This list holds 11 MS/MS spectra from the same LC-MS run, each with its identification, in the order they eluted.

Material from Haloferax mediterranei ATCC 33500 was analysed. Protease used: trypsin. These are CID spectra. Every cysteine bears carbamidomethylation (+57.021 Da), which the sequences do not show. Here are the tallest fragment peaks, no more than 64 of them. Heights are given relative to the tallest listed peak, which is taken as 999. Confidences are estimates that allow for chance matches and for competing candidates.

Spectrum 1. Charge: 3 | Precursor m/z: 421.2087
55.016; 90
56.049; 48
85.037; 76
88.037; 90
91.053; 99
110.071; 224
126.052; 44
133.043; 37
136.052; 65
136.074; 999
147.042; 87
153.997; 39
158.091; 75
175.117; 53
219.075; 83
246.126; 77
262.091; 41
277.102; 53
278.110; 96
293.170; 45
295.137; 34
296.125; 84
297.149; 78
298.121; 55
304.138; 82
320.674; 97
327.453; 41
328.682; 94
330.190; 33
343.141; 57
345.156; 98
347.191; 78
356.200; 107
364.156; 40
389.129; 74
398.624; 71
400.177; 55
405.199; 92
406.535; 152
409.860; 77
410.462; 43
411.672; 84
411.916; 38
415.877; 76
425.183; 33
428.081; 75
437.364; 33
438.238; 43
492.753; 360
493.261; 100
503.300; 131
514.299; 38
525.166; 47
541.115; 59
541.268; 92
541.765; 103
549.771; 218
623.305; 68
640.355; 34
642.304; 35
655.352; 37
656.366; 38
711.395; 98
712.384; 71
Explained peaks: 175.117 is y1+; 503.300 is y4+; 640.355 is y5+; 320.674 is y5++; 711.395 is y6+; 356.200 is y6++; 492.753 is y8++; 549.771 is y9++; 278.110 is b2+; 158.091 is y1-NH3+; 347.191 is y6-H2O++; 541.268 is y9-NH3++; 345.156 is int. CLA; 110.071 is immonium H; 133.043 is immonium C(cam); 136.074 is immonium Y; 541.765 is y9-NH3++ isotope
Ranked matches:
1. YNCLAHNTIR (0.99)
Source protein: Aspartate-semialdehyde dehydrogenase (asd, I3R7G4) | Position in protein: 316-325

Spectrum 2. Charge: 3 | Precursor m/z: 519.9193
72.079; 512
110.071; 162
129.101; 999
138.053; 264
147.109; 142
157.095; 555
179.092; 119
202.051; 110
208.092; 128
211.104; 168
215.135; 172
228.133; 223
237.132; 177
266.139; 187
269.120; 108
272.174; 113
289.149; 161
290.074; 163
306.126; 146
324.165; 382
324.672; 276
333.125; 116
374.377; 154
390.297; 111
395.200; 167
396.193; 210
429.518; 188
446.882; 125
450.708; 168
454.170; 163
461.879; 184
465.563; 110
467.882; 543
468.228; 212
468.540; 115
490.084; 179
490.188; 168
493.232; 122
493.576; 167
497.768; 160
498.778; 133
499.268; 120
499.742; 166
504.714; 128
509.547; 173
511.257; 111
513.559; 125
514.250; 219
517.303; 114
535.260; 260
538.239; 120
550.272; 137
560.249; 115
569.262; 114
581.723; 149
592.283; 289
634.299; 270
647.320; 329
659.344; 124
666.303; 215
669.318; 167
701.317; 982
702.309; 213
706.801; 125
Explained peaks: 550.272 is y6+; 647.320 is y7+; 324.165 is y7++; 499.742 is y10++; 535.260 is y11++; 592.283 is y12++; 701.317 is y14++; 467.882 is y14+++; 157.095 is b2+; 228.133 is b3+; 560.249 is b6+; 669.318 is y14-CH4SO++; 569.262 is b11-H2O++; 129.101 is a2+; 72.079 is immonium V; 110.071 is immonium H
Ranked matches:
1. GVAM[Oxidation]NAVDHPFGGGGR (0.90)
Source protein: Large ribosomal subunit protein uL2 (rpl2P, I3R7Q6) | Position in protein: 191-206

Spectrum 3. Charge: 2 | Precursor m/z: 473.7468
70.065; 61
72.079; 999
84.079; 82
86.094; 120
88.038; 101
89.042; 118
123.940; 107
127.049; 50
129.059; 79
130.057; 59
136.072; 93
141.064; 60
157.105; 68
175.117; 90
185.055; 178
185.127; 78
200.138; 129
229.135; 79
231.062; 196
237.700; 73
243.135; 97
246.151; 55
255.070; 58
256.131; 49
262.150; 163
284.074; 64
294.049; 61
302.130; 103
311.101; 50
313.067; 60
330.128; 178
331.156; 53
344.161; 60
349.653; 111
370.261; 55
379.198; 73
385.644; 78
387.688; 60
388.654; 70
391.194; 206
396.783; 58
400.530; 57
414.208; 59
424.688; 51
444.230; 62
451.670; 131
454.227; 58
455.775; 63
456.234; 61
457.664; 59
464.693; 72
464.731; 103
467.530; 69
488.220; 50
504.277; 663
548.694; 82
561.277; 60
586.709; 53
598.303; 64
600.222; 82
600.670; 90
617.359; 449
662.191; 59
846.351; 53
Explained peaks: 175.117 is y1+; 262.150 is y2+; 391.194 is y3+; 504.277 is y4+; 617.359 is y5+; 231.062 is b2+; 330.128 is b3+; 88.038 is a1+; 302.130 is a3+; 464.731 is parent-H2O++; 243.135 is int. LE; 72.079 is immonium V; 86.094 is immonium L/I
Ranked matches:
1. DDVLLESR (0.99)
Source protein: Cytidylate kinase (cmk, I3R7I0) | Position in protein: 75-82

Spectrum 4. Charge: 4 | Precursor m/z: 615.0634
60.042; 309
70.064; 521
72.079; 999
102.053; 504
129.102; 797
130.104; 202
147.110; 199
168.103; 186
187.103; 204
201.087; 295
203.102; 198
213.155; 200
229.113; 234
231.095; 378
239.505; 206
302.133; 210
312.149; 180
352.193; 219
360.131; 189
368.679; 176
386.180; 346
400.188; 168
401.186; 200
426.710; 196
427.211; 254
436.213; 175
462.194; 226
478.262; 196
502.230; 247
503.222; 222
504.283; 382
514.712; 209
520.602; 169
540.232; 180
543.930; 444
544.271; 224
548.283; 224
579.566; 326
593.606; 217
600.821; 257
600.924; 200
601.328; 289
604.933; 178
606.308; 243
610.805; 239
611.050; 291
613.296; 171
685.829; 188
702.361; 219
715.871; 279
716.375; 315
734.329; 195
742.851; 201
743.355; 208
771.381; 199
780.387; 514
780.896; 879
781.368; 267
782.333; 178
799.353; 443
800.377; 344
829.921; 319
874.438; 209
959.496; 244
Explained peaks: 147.110 is y1+; 702.361 is y6+; 959.496 is y8+; 600.821 is y11++; 715.871 is y13++; 780.387 is y14++; 520.602 is y14+++; 829.921 is y15++; 201.087 is b2+; 799.353 is b7+; 129.102 is y1-H2O+; 771.381 is y14-H2O++; 782.333 is b7-NH3+; 302.133 is int. TEA; 70.064 is immonium P; 72.079 is immonium V; 102.053 is immonium E; 130.104 is y1-H2O+ isotope; 601.328 is y11++ isotope; 716.375 is y13++ isotope; 780.896 is y14++ isotope
Ranked matches:
1. AEREEPSVETEAAVKEPVEETK (0.90)
Source protein: Helix-hairpin-helix domain-containing protein (HFX_0671, I3R2D4) | Position in protein: 41-62

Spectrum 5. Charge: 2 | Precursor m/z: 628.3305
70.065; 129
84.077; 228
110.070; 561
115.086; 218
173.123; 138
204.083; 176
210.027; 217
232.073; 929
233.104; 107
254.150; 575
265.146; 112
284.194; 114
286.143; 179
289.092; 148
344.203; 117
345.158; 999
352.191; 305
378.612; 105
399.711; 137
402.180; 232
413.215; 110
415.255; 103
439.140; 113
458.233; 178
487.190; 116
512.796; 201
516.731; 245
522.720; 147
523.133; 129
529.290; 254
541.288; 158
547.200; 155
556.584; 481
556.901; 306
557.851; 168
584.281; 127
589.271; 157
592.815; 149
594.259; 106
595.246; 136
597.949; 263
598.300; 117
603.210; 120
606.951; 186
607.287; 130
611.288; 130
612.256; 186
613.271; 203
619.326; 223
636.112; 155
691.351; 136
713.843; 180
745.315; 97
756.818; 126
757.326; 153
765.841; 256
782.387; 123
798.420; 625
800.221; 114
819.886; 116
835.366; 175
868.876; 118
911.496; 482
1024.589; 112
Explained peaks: 541.288 is y4+; 798.420 is y7+; 399.711 is y7++; 911.496 is y8+; 1024.589 is y9+; 512.796 is y9++; 592.815 is y10++; 232.073 is b2+; 345.158 is b3+; 611.288 is y5-NH3+; 204.083 is a2+; 619.326 is parent-H2O++; 284.194 is int. LLG; 110.070 is immonium H
Ranked matches:
1. ACLLGLSHTQR (0.99)
Source protein: Dimethyl sulfoxide reductase (dmsA, I3R6N6) | Position in protein: 98-108

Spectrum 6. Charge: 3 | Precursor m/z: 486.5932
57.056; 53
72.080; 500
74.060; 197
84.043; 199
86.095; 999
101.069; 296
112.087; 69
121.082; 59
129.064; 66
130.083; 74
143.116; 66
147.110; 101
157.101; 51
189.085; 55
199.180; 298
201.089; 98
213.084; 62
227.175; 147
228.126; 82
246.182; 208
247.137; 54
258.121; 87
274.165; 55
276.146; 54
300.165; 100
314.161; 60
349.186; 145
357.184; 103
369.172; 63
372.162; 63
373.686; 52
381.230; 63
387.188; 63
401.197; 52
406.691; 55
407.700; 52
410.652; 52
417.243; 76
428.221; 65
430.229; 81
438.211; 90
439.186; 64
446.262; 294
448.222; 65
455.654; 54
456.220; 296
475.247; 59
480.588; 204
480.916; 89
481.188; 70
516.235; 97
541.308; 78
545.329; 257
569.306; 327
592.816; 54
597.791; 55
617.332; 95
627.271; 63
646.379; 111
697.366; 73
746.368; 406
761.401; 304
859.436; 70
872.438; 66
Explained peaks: 74.060 is y1++; 246.182 is y2+; 446.262 is y4+; 545.329 is y5+; 646.379 is y6+; 761.401 is y7+; 456.220 is b4+; 569.306 is b5+; 697.366 is b6+; 349.186 is b6++; 872.438 is y8-NH3+; 438.211 is b4-H2O+; 448.222 is b8-H2O++; 597.791 is b11-H2O++; 541.308 is a5+; 480.588 is parent-H2O+++; 480.916 is parent-NH3+++; 201.089 is int. AE; 387.188 is int. DTVA; 72.080 is immonium V; 86.095 is immonium L/I; 112.087 is immonium R-NH3
Ranked matches:
1. RPDSLQDTVAEVK (0.99)
Source protein: Large ribosomal subunit protein uL15 (rplO, I3R7N7) | Position in protein: 54-66

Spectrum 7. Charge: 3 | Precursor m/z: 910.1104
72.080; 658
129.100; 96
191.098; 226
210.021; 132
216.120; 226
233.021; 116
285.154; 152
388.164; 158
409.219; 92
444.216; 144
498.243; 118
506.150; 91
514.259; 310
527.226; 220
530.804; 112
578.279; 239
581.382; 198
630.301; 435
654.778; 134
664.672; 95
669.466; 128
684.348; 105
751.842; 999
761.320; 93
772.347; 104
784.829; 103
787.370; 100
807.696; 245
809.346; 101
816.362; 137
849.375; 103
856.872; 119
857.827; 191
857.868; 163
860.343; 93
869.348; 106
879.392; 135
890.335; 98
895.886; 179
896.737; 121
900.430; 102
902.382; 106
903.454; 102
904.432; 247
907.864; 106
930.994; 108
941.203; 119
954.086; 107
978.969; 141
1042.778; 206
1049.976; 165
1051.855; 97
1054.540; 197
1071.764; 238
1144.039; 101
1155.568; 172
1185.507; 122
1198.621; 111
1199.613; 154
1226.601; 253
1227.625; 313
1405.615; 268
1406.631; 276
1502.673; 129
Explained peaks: 444.216 is y4+; 630.301 is y5+; 527.226 is y9++; 654.778 is y12++; 1405.615 is y13+; 1502.673 is y14+; 751.842 is y14++; 787.370 is y15++; 978.969 is y20++; 772.347 is b8+; 514.259 is b11++; 1155.568 is b13+; 578.279 is b13++; 1226.601 is b14+; 1049.976 is b23++; 904.432 is parent-NH3+++; 285.154 is int. VGAG; 72.080 is immonium V
Ranked matches:
1. GDRDSGAIVVGAGAPPPGTHGNDWGPDR (0.90)

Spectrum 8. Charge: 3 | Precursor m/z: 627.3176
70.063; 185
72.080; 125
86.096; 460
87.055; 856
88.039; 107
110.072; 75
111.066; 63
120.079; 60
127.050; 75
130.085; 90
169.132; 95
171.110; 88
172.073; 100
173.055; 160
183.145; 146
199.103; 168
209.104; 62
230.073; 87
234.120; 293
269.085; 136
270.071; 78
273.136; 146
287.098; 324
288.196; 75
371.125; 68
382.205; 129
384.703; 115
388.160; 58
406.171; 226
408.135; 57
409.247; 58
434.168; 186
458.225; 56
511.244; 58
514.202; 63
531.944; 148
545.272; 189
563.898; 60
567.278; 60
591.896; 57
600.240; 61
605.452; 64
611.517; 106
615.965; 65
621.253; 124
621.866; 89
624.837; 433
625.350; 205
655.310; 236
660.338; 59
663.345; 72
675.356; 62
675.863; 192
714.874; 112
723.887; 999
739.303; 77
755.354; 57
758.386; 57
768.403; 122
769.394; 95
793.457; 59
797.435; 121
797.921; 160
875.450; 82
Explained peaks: 655.310 is y7+; 768.403 is y8+; 384.703 is y8++; 624.837 is y13++; 675.356 is y14++; 723.887 is y15++; 797.435 is y16++; 173.055 is b2+; 287.098 is b3+; 434.168 is b4+; 130.085 is y1-NH3+; 234.120 is y4-NH3++; 714.874 is y15-H2O++; 269.085 is b3-H2O+; 270.071 is b3-NH3+; 514.202 is b5-NH3+; 406.171 is a4+; 172.073 is int. GN; 209.104 is int. HA; 382.205 is int. PLGN; 409.247 is int. PTPL; 70.063 is immonium P; 72.080 is immonium V; 86.096 is immonium L/I; 87.055 is immonium N; 88.039 is immonium D; 110.072 is immonium H; 120.079 is immonium F
Ranked matches:
1. GDNFPTPLGNVIGGGEHAK (0.90)
Source protein: Enolase (eno, I3R8A0) | Position in protein: 130-148

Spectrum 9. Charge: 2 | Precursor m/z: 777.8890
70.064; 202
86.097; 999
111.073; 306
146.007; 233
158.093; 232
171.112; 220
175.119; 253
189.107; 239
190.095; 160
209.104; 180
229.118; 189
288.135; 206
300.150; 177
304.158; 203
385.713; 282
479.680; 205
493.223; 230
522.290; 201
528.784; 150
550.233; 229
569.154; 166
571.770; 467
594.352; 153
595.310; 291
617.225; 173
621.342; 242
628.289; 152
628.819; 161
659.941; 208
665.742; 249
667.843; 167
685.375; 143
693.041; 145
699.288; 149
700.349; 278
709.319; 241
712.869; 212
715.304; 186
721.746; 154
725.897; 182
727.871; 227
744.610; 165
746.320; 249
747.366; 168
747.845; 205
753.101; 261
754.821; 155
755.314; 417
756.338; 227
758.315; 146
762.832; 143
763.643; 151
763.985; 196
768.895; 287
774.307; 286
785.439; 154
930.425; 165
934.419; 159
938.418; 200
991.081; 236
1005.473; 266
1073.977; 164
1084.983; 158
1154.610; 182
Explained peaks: 175.119 is y1+; 304.158 is y2+; 934.419 is y8+; 1005.473 is y9+; 571.770 is y10++; 300.150 is b3+; 621.342 is b6+; 158.093 is y1-NH3+; 86.097 is immonium L/I
Ranked matches:
1. GELLHAMADAIEER (0.90)
Source protein: Aldehyde dehydrogenase (aldY5, I3RB84) | Position in protein: 72-85

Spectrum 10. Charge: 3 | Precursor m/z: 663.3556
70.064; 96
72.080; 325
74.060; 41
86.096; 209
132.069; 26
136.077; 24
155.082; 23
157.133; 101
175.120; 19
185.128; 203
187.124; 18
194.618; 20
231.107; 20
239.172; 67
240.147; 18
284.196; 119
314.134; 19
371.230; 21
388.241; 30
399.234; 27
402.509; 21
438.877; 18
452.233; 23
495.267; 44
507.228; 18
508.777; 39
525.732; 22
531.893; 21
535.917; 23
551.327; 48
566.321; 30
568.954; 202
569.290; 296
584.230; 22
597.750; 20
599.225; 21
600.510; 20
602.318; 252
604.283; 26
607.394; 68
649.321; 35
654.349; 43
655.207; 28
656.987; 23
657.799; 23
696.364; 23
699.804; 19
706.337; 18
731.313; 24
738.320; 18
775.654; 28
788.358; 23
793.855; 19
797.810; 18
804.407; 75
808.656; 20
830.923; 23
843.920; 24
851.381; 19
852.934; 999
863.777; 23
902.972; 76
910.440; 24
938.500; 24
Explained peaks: 175.120 is y1+; 388.241 is y3+; 452.233 is y8++; 508.777 is y9++; 696.364 is y12++; 804.407 is y14++; 852.934 is y15++; 568.954 is y15+++; 185.128 is b2+; 284.196 is b3+; 843.920 is y15-H2O++; 157.133 is a2+; 314.134 is int. PTD; 70.064 is immonium P; 72.080 is immonium V; 74.060 is immonium T; 86.096 is immonium L/I; 569.290 is y15+++ isotope
Ranked matches:
1. LAVPTDFDILEALSDGRR (0.90)
Source protein: ArsR family transcriptional regulator (HFX_2106, I3R6D7) | Position in protein: 3-20

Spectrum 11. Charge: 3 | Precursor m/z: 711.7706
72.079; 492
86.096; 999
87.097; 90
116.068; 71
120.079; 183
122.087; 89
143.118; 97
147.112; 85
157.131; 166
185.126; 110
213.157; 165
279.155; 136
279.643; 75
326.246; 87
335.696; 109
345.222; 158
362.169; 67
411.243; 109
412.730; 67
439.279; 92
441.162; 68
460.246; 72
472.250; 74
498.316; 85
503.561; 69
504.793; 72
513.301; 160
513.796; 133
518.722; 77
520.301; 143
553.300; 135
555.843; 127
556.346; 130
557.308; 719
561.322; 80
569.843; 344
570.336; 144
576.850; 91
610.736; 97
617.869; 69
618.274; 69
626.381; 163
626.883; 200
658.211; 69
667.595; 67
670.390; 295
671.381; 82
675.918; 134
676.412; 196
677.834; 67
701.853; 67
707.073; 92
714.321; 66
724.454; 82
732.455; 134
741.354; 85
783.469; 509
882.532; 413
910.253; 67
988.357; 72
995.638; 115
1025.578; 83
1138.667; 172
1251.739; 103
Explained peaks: 345.222 is y3+; 460.246 is y4+; 557.308 is y5+; 279.155 is y5++; 670.390 is y6+; 335.696 is y6++; 783.469 is y7+; 882.532 is y8+; 995.638 is y9+; 498.316 is y9++; 185.126 is b2+; 724.454 is b7+; 1025.578 is b10+; 513.301 is b10++; 1138.667 is b11+; 569.843 is b11++; 1251.739 is b12+; 626.381 is b12++; 675.918 is b13++; 732.455 is b14++; 504.793 is b10-NH3++; 561.322 is b11-NH3++; 617.869 is b12-NH3++; 157.131 is a2+; 213.157 is int. LV; 326.246 is int. LLV; 72.079 is immonium V; 86.096 is immonium L/I; 120.079 is immonium F; 626.883 is b12++ isotope
Ranked matches:
1. IAVNRIGPFGLLVIIPDAVR (0.99)
Source protein: NADH dehydrogenase (nuoH, I3R387) | Position in protein: 61-80